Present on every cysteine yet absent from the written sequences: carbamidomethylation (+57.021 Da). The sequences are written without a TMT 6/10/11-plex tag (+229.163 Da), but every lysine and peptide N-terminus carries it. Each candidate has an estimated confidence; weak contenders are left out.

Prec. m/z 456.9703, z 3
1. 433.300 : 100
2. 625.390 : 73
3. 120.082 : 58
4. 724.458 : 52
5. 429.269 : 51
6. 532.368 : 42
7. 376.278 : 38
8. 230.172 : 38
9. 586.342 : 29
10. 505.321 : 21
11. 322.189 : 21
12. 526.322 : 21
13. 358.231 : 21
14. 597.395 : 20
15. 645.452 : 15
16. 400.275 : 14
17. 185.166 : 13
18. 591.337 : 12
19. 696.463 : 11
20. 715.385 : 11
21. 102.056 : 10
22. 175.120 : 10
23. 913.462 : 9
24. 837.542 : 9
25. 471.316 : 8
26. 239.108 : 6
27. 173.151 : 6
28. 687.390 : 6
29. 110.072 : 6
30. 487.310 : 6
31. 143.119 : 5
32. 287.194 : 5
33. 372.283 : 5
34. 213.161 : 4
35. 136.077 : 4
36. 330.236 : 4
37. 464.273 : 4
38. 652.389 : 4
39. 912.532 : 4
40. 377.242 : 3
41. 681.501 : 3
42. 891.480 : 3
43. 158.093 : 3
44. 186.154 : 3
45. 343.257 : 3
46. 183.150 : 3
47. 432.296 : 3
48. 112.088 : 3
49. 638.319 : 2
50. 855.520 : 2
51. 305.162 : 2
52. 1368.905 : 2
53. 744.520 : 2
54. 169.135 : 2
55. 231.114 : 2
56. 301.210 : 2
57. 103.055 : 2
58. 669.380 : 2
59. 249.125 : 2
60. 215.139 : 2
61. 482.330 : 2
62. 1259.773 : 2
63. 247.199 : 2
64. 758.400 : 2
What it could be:
1. QAPVVLVGK (99%)
Theoretical neutral mass: 1367.8906 Da; Precursor error: -1.1 ppm; From protein: Probable cytosol aminopeptidase (pepA, Q0K7F5); Location: 276-284; Organism: Cupriavidus necator; Observed mass: 1367.889 Da; Order taken from the database: none
Annotation: VL-CO internal (185.17), VL internal (213.16), whole tag (230.17), a1 (330.24), b1 (358.23), y1 (376.28), b2 (429.27), y2 (433.30), b3 (526.32), y3 (532.37), a4 (597.40), b4 (625.39), y4 (645.45), a5 (696.46), b5 (724.46), y5 (744.52), b6 (837.54), precursor (1368.91)

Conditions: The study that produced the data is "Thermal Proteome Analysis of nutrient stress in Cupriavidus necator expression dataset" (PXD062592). The sample originates from Cupriavidus necator H16. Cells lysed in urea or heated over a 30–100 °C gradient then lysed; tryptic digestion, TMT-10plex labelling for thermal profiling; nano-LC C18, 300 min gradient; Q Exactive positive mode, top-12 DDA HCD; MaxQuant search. Sample details: strain: H16; material: cells. Digest: trypsin. The data come from Q Exactive. Fragments with a clear isotope pattern were recalculated as singly charged ions.